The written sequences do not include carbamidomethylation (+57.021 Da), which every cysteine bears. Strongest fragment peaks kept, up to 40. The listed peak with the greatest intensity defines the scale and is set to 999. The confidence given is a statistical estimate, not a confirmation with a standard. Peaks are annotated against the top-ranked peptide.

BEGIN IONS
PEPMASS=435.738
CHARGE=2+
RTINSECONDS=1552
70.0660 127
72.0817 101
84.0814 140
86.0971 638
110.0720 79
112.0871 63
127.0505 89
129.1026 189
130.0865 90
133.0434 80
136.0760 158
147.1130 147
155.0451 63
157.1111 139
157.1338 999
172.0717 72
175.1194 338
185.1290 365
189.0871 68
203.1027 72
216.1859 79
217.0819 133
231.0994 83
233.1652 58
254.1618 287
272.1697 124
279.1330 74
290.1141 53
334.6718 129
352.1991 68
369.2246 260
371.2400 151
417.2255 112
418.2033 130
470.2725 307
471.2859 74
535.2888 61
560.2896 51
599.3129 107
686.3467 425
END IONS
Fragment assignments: 175.1194 -> y_1, 272.1697 -> y_2, 369.2246 -> y_3, 470.2725 -> y_4, 686.3467 -> y_6, 185.1290 -> b_2, 254.1618 -> y_2-H2O, 352.1991 -> y_3-NH3, 334.6718 -> y_6-H2O^2, 157.1338 -> a_2, 189.0871 -> internal-SE-CO, 203.1027 -> internal-ET-CO, 217.0819 -> internal-SE, 231.0994 -> internal-ET, 70.0660 -> P immonium, 86.0971 -> L/I immonium, 112.0871 -> R-NH3 immonium
Suggested sequence: ALSETPPR (confidence 99%)
Modifications: none
Formula: C37H63N11O13
Intensity explained: 66%
Backbone bonds with an ion: 5 of 7
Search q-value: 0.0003
Protein: digalactosyldiacylglycerol synthase (DGD, D8LMN5)
Position in protein: 470-477
Species: Ectocarpus siliculosus
Measured neutral mass: 869.461 Da
Residues the ladder does not order: A1-L2, S3-E4

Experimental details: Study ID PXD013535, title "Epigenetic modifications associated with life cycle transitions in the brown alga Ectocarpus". The sample was taken from Ectocarpus siliculosus. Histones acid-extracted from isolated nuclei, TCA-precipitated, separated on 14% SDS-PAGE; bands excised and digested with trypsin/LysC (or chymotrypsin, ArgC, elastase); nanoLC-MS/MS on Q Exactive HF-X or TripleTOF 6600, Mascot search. Conditions of this sample: strain: Ec32; material: histones from isolated nuclei; extract: acid-extracted histones, SDS-PAGE gel band, protease digest. The digesting enzyme was trypsin. Spectra were recorded on Q Exactive HF-X using HCD fragmentation.